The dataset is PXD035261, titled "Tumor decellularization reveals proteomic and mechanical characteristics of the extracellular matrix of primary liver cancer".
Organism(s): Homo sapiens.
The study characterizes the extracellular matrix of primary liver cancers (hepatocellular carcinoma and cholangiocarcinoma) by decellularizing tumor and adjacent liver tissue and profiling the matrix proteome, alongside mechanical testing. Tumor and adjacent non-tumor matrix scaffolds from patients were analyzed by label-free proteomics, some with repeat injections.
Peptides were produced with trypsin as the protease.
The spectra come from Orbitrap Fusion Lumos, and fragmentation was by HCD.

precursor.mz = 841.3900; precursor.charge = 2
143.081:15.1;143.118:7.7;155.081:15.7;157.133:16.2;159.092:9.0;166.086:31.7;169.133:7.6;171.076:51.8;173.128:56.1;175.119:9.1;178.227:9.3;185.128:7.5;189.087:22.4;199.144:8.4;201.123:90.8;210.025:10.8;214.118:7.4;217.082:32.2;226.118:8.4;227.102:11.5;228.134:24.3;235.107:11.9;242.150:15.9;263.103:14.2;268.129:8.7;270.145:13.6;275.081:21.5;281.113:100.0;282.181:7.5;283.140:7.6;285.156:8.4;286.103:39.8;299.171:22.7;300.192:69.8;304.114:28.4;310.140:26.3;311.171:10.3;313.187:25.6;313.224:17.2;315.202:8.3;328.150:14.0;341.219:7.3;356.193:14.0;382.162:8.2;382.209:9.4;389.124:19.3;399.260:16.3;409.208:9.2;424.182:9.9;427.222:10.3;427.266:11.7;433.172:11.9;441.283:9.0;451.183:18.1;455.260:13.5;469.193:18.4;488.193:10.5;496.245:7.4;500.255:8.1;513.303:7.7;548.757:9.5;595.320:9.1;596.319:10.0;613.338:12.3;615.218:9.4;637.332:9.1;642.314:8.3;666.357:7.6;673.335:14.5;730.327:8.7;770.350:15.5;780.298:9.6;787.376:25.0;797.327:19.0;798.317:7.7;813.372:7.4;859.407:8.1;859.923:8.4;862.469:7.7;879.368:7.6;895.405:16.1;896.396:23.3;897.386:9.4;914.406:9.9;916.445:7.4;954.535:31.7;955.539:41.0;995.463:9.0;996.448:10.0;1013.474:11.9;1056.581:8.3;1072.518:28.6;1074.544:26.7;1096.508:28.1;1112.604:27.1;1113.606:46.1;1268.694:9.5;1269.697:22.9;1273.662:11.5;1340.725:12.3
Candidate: TVVVNC[Carbamidomethyl]NPETVSTDF (near certain)
Theoretical neutral mass: 1680.7665 Da | Error: -0.6 ppm | Matched intensity: 42% | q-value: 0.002 | Source protein: Carbamoyl-phosphate synthase [ammonia], mitochondrial (CPS1, P31327) | Measured neutral mass: 1680.765 Da | Peptide ends: one end was not made by the enzyme | Residues whose order the peaks leave open: T1-V2, P8-E9, T10-V11
Annotated peaks: 166.09 is y1; 173.13 is a2; 201.12 is b2; 263.10 is y2-H2O; 281.11 is y2; 282.18 is b3-H2O; 286.10 is internal STD-H2O; 300.19 is b3; 304.11 is internal STD; 310.14 is internal PET-H2O; 313.19 is internal VVN; 328.15 is internal PET; 382.16 is y3; 389.12 is internal NC[Carbamidomethyl]N; 399.26 is b4; 427.22 is internal PETV; 451.18 is y4-H2O; 469.19 is y4; 488.19 is internal VNC[Carbamidomethyl]N; 513.30 is b5; 673.34 is b6; 770.35 is b7-NH3; 787.38 is b7; 895.41 is y8; 995.46 is b9-H2O; 996.45 is b9-NH3; 1013.47 is b9; 1096.51 is b10-H2O